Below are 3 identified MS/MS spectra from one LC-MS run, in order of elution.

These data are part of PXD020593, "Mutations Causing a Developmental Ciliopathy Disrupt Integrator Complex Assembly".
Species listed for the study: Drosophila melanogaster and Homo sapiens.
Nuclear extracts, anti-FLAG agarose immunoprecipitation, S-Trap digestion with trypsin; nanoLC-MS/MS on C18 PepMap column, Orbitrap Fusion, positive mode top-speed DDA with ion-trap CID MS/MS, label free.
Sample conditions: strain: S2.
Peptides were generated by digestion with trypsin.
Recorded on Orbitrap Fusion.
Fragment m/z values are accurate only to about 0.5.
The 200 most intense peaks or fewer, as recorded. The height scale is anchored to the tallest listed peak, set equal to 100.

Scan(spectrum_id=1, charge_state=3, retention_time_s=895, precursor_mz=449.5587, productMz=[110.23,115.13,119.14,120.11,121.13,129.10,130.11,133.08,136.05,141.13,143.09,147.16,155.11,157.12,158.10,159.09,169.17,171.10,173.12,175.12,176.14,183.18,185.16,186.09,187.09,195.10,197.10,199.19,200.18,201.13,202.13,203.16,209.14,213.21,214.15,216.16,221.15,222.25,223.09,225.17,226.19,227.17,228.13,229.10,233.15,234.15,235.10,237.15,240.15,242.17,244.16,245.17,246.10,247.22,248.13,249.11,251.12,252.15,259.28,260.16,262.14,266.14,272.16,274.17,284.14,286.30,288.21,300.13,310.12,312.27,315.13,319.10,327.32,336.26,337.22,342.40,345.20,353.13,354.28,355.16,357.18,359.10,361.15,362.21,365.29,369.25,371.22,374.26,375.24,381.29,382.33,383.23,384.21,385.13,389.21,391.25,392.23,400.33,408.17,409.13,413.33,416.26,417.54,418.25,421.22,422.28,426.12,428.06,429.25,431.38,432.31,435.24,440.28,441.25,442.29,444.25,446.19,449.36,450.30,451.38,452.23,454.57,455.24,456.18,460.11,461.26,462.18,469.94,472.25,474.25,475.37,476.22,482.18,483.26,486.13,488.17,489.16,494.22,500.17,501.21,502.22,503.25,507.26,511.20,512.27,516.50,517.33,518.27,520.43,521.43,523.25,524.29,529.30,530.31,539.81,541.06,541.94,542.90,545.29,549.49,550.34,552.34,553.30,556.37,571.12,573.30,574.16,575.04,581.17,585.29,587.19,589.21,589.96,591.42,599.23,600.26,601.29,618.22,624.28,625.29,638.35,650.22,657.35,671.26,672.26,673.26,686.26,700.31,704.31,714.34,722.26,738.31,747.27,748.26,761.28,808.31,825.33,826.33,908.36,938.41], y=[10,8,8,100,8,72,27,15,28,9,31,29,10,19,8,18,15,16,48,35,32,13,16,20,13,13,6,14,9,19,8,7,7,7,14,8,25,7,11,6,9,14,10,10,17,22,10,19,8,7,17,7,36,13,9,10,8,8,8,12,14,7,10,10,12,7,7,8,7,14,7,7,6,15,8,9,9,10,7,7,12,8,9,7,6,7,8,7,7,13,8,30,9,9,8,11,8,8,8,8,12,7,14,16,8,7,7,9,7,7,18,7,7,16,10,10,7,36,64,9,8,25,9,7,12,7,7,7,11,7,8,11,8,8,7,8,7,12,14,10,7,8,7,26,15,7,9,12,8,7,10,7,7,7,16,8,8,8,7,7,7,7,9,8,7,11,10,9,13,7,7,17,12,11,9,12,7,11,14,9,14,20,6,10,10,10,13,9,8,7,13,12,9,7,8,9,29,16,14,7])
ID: FTC(cam)ISNLQAHR
Confidence: 99%
Error: -1.4 ppm; Cleavages seen: 10 of 10; From protein: Zinc finger 30C (zf30C, O44122)
Assignments: 120.11 imm F | 175.12 y1 | 221.15 a2 | 249.11 b2 | 312.27 y2 | 383.23 y3 | 384.21 y3 13C | 413.33 y7++ | 511.20 y4 | 600.26 y10++ | 624.28 y5 | 738.31 y6 | 825.33 y7 | 826.33 y7 13C | 938.41 y8

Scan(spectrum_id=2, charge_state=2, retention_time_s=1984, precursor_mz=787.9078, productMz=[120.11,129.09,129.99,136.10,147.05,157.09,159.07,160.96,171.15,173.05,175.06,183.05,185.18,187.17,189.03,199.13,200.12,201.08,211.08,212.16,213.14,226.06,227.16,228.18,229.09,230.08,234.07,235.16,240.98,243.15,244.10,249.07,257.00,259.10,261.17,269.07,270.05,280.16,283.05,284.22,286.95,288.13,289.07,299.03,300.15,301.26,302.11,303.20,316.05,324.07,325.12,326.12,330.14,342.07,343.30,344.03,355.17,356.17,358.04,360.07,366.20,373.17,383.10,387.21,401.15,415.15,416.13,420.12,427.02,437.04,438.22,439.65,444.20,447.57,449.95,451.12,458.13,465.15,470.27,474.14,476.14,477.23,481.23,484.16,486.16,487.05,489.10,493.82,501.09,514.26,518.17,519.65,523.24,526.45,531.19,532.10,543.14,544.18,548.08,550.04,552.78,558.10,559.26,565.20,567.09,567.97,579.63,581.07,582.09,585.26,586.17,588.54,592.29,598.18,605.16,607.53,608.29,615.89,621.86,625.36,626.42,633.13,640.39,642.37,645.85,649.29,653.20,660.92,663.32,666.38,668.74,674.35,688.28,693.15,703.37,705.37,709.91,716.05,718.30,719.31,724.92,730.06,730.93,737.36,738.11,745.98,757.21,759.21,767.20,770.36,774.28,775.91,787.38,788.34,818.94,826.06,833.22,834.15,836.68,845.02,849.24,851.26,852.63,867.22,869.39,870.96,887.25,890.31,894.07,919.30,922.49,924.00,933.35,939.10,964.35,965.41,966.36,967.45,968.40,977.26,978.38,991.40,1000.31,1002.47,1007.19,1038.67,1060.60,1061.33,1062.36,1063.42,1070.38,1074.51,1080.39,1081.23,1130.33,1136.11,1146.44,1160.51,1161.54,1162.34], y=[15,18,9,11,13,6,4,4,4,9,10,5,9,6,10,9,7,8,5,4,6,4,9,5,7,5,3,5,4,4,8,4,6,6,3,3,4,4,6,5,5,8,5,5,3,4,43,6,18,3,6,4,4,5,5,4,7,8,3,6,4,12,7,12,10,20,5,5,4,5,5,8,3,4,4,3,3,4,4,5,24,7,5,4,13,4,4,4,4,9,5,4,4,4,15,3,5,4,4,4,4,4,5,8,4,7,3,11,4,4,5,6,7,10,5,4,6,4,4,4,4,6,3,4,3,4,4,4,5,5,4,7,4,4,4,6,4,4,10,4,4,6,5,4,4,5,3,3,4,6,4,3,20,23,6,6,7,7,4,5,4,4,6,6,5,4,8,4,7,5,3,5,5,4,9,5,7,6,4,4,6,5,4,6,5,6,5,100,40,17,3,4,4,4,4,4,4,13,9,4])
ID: GMIIVPMDLEPGFR
Confidence: 99%
Error: +0.9 ppm; Cleavages seen: 9 of 13; From protein: RE54151p (Dmel\CG8366, Q8SXR5)
Assignments: 120.11 imm F | 160.96 a2 | 175.06 y1 | 189.03 b2 | 302.11 b3 | 387.21 a4 | 415.15 b4 | 416.13 b4 13C | 476.14 y4 | 477.23 y4 13C | 486.16 a5 | 514.26 b5 | 531.19 y9++ | 581.07 y10++ | 605.16 y5 | 718.30 y6 | 719.31 y6 13C | 964.35 y8 | 965.41 y8 13C | 1061.33 y9 | 1062.36 y9 13C | 1160.51 y10 | 1161.54 y10 13C

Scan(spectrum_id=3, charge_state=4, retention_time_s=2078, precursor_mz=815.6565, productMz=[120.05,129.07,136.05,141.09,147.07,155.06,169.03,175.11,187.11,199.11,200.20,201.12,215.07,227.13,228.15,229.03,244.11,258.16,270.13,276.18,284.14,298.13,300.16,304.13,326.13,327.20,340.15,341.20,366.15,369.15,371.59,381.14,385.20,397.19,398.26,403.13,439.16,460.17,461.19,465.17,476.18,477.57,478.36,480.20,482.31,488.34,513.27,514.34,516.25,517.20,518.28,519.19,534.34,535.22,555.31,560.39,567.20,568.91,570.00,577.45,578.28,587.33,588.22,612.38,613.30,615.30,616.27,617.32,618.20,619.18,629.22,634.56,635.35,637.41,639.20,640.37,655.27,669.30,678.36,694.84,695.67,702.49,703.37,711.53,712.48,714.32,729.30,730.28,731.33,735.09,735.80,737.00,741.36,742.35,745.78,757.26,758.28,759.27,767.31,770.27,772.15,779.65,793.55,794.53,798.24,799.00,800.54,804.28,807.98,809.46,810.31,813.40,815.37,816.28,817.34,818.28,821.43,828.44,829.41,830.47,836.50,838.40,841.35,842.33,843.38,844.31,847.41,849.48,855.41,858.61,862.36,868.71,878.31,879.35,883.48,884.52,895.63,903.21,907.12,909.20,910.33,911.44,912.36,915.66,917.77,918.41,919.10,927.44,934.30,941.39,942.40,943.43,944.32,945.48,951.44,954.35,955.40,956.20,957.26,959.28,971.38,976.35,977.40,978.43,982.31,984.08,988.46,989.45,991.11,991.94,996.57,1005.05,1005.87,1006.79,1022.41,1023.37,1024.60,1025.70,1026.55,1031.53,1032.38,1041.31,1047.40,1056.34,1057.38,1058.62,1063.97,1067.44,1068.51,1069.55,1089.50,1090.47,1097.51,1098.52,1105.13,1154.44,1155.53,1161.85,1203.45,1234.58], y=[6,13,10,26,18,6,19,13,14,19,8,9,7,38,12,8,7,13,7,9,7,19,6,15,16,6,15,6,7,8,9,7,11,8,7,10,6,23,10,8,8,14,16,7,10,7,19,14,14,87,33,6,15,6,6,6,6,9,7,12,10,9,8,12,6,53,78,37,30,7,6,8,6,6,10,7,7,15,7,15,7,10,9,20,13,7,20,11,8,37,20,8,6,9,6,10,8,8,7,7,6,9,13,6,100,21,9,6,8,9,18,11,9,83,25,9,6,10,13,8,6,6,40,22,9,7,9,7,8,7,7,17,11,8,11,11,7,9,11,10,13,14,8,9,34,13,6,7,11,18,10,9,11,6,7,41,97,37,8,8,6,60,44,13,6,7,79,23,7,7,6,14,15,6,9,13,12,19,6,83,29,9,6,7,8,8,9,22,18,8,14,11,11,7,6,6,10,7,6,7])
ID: APEVLFRPDLLGEEC(cam)EGIHDVLMYSIEK
Confidence: 99%
Error: +0.9 ppm; Cleavages seen: 15 of 27; From protein: Actin-related protein 1 (Arp1, P45889)
Assignments: 120.05 imm F | 136.05 imm Y | 141.09 a2 | 147.07 y1 | 169.03 b2 | 270.13 a3 | 276.18 y2 | 298.13 b3 | 397.19 b4 | 476.18 y4 | 639.20 y5 | 770.27 y6 | 813.40 b7 | 847.41 y14++ | 883.48 y7 | 917.77 y23+++ | 955.40 y24+++ | 976.35 y16++ | 988.46 y25+++ | 1031.53 y26+++ | 1097.51 y9 | 1098.52 y9 13C | 1234.58 y10